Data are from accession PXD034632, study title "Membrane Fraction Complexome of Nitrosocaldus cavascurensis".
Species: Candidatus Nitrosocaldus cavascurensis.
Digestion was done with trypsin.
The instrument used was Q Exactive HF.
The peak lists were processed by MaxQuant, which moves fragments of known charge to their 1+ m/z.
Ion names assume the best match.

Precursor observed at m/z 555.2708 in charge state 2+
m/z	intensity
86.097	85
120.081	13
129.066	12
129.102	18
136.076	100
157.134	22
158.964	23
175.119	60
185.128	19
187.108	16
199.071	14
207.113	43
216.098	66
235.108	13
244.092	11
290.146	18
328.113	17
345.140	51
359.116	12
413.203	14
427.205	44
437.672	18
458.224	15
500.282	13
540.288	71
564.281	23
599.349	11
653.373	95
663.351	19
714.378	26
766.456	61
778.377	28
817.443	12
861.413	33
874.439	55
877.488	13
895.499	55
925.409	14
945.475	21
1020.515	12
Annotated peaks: L/I immonium at 86.097, a2 at 157.134, y1 at 175.119, b2 at 185.128, y4-CH4SO at 500.282, y4 at 564.281, y5-CH4SO at 599.349, y5 at 663.351, y6-CH4SO at 714.378, y6 at 778.377, y7-CH4SO at 861.413, y7 at 925.409
Top candidate: LAM[+15.9949]DVELM[+15.9949]R, 99%
Modifications: oxidation on M3 and oxidation on M8; Theoretical neutral mass: 1108.5257 Da; Matched intensity: 28%; Cleavages seen: 5 of 8; Protein: 7,8-dihydro-6-hydroxymethylpterin dimethyltransferase (NCAV_1734, A0A2K5ATD6); Organism: Candidatus Nitrosocaldus; Stretches of unproven order: L1-A2, E6-M8